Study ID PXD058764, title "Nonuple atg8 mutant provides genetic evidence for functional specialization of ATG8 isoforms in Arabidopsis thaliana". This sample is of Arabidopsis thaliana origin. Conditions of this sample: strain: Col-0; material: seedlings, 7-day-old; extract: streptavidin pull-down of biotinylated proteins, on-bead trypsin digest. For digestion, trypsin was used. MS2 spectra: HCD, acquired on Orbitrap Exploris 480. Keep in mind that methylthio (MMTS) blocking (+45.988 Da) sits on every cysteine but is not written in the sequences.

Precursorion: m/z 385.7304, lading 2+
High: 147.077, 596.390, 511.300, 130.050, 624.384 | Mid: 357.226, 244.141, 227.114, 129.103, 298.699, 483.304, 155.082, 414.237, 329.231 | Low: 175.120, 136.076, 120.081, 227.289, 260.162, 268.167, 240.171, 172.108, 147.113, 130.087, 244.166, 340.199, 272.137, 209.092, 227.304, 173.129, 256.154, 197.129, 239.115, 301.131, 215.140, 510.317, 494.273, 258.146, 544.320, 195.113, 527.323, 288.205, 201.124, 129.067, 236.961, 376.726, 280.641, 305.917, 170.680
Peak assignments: y1 +Q = 147.08 | y2 +L = 260.16 | y4 +PG = 414.24 | y5 +I = 527.32 | b2 +SR = 244.14 | b3 +I = 357.23 | b5 +PG = 511.30 | b5^2 = 256.15 | b6 +L = 624.38 | y1-H2O = 129.07 | y1-NH3 = 130.05 | b2-NH3 = 227.11 | b3-NH3 = 340.20 | b5-NH3 = 494.27 | a3 = 329.23 | a5 = 483.30 | a6 = 596.39 | parent-H2O^2 = 376.73 | internal-PG = 155.08 | internal-IPG = 268.17
Top candidate: SRIPGLQ (confidence 45%); SRIPGIQ (confidence 45%)
Leucine and isoleucine cannot be told apart here.
Precursor neutral mass: 769.446 Da